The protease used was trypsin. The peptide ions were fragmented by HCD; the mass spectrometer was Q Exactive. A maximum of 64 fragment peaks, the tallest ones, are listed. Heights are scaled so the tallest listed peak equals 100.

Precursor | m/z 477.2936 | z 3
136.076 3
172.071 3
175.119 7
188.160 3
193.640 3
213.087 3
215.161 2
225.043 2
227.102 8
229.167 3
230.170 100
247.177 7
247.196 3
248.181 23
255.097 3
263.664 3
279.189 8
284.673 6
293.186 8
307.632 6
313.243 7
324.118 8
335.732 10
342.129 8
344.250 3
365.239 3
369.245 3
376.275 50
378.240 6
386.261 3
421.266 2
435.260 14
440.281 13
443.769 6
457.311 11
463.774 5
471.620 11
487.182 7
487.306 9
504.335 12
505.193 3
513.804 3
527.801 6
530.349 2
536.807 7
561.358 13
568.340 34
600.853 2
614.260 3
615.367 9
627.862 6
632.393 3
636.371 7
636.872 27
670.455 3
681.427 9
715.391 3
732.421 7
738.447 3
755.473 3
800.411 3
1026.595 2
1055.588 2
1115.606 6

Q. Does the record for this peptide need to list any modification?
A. Reportable modification: yes; a TMT 6/10/11-plex tag on the N-terminus and a TMT 6/10/11-plex tag on K9.

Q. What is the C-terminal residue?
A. It is lysine (K).

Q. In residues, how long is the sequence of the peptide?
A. Length: 9 residues.

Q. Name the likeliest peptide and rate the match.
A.
1. (tmt)-RAQLGNGQK(tmt) 99%

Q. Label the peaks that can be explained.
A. 376.275 = y1, 504.335 = y2, 561.358 = y3, 732.421 = y5, 193.640 = b1(2+), 457.311 = b2, 293.186 = b3(2+), 755.473 = b5, 378.240 = b5(2+), 435.260 = b6(2+), 463.774 = b7(2+), 527.801 = b8(2+), 487.306 = y2-NH3, 715.391 = y5-NH3, 440.281 = b2-NH3, 568.340 = b3-NH3, 284.673 = b3-NH3(2+), 681.427 = b4-NH3, 738.447 = b5-NH3, 471.620 = p-NH3(3+), 172.071 = int GN, 230.170 = tag ion

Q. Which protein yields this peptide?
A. Glucose-6-phosphatase 3 (G6PC3, Q9BUM1), residues 275 to 283.

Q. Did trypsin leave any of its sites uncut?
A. The number of missed sites is 1: after R1.